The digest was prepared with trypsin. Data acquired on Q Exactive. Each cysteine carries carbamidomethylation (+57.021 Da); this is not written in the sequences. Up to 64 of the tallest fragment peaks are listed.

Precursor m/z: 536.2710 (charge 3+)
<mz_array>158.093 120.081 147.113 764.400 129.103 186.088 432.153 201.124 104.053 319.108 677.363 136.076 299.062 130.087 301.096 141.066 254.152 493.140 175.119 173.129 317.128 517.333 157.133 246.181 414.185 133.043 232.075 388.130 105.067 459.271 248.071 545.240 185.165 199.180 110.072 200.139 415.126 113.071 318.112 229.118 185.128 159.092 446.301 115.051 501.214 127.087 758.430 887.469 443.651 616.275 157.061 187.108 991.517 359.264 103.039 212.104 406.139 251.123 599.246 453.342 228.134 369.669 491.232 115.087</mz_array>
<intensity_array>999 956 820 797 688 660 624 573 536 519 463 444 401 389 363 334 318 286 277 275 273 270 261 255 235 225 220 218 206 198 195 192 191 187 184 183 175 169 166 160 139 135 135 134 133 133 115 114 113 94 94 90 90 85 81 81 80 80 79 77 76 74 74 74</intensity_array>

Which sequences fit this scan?
NAMDIANLSCASLVK - 0.99

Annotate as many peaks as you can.
104.053 (imm. M) | 129.103 (y(1)-H2O) | 130.087 (y(1)-NH3) | 133.043 (imm. C(cam)) | 147.113 (y(1)) | 157.133 (int(IA-CO)) | 158.093 (a(2)) | 173.129 (int(LS-CO)) | 185.128 (int(IA)) | 186.088 (b(2)) | 200.139 (int(NL-CO)) | 201.124 (int(LS)) | 228.134 (int(NL)) | 229.118 (int(DI)) | 232.075 (int(CA)) | 246.181 (y(2)) | 248.071 (int(SC)) | 301.096 (int(SCA-H2O)) | 317.128 (b(3)) | 318.112 (int(AMD)) | 319.108 (int(SCA)) | 359.264 (y(3)) | 406.139 (int(SCAS)) | 415.126 (b(4)-NH3) | 432.153 (b(4)) | 446.301 (y(4)) | 517.333 (y(5)) | 545.240 (b(5)) | 599.246 (b(6)-NH3) | 616.275 (b(6)) | 677.363 (y(6)) | 764.400 (y(7)) | 991.517 (y(9))

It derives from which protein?
FAD-binding PCMH-type domain-containing protein (HMPREF9195_01261, A0AA87NS94, Treponema medium), residues 190 to 204.